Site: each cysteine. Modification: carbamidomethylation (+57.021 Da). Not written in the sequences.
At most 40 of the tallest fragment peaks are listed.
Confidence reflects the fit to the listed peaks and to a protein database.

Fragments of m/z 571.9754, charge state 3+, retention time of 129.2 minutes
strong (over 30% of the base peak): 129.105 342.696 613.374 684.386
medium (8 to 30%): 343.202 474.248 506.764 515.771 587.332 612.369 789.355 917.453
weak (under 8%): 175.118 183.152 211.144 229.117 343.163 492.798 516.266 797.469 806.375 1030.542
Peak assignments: 175.118 = y1 +R, 474.248 = y4 +MAP, 587.332 = y5 +L, 684.386 = y6 +P, 342.696 = y6²⁺, 797.469 = y7 +L, 789.355 = b6, 917.453 = b7 +K, 1030.542 = b8 +L, 515.771 = b8²⁺, 229.117 = y4-NH3²⁺, 506.764 = b8-H2O²⁺, 211.144 = int LP
Peptide: ERCETLKLPLMAPR [99%]
PTMs: only the fixed ones | Molecular formula: C73H128N22O21S2 | Theoretical neutral mass: 1712.9066 Da | Precursor error: -1.3 ppm | Bonds covered: 6 of 13 | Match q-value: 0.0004 | Protein match: 3,4-dihydroxy-2-butanone 4-phosphate synthase (ribAB-I, Q88QH7) | Protein's organism: Pseudomonas putida | Measured neutral mass: 1712.904 Da

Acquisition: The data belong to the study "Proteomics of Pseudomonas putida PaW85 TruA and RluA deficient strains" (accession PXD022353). Biological source: Pseudomonas putida KT2440. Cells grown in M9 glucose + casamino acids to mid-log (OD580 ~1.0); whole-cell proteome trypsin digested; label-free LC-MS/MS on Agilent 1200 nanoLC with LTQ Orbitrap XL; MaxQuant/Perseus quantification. Sample details: strain: PaW85 (KT2440 isogenic); material: whole cells; genotype: truA deletion; medium: M9 glucose + casamino acids; time: mid-log phase. The protease here was trypsin. Instrument used: LTQ Orbitrap XL.